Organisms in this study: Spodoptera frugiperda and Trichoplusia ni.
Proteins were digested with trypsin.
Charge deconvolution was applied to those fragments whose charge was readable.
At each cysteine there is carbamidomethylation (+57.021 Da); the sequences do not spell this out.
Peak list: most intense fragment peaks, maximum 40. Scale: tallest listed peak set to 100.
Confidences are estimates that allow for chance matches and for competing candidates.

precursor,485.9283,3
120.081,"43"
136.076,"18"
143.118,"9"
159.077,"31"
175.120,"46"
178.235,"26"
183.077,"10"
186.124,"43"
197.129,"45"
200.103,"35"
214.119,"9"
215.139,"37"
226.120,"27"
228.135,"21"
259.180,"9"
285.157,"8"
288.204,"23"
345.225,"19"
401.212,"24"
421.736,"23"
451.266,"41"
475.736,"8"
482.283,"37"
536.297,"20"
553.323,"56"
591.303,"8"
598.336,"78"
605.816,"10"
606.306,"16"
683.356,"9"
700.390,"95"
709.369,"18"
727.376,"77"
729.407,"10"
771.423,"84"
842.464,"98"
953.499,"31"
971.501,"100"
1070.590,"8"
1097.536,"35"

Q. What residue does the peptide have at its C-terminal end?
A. R, that is, arginine.

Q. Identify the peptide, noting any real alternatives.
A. TGLNVEAAFAHVAR 99%

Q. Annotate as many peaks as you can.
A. {"175.12": "y(1)", "345.23": "y(3)", "482.28": "y(4)", "553.32": "y(5)", "700.39": "y(6)", "771.42": "y(7)", "842.46": "y(8)", "421.74": "y(8)++", "971.50": "y(9)", "159.08": "b(2)", "605.82": "b(12)++", "536.30": "y(5)-NH3", "683.36": "y(6)-NH3", "953.50": "y(9)-H2O", "186.12": "internal NV-CO", "214.12": "internal NV", "228.14": "internal LN", "285.16": "internal GLN", "120.08": "F immonium"}

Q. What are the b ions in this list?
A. b2 and b12.

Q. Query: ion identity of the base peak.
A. m/z 971.501 corresponds to y(9), i.e. the last 9 residues (EAAFAHVAR), charge 1+.